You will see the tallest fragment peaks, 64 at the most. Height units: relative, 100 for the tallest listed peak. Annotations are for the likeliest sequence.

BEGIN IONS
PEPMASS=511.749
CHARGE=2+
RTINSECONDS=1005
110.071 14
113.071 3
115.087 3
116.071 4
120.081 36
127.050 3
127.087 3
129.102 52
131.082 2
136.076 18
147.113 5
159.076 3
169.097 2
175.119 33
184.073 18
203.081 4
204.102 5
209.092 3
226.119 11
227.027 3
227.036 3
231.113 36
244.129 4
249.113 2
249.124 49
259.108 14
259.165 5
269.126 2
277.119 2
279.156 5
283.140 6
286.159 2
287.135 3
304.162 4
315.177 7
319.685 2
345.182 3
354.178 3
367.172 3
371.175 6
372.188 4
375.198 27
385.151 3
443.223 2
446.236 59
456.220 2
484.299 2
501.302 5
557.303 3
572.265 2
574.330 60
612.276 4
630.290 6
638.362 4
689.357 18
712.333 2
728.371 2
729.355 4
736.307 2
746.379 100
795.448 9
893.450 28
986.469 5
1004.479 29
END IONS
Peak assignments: 175.119 is y1; 304.162 is y2; 375.198 is y3; 446.236 is y4; 574.330 is y5; 689.357 is y6; 345.182 is y6 2+; 746.379 is y7; 893.450 is y8; 277.119 is b2; 287.135 is y2-NH3; 557.303 is y5-NH3; 279.156 is y5-NH3 2+; 728.371 is y7-H2O; 729.355 is y7-NH3; 259.108 is b2-H2O; 630.290 is b6-H2O; 249.124 is a2; 244.129 is int. DK; 372.188 is int. GDKA; 120.081 is F immonium
Assignment: EFGDKAAER
ID confidence: secure, 99%
Monoisotopic mass: 1021.4829 Da; Intensity explained: 60%; Cleavages seen: 8 of 8; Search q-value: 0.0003; Precursor neutral mass: 1021.483 Da

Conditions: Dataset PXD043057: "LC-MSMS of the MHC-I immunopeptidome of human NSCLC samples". Taxonomy: Homo sapiens. Experimental condition: material: lung tumor tissue; clinical group: non-small cell lung carcinoma; extract: MHC class I immunoprecipitation (W6/32), eluted peptides. The workflow contained no protease digestion step. Mass spectrometer used: orbitrap.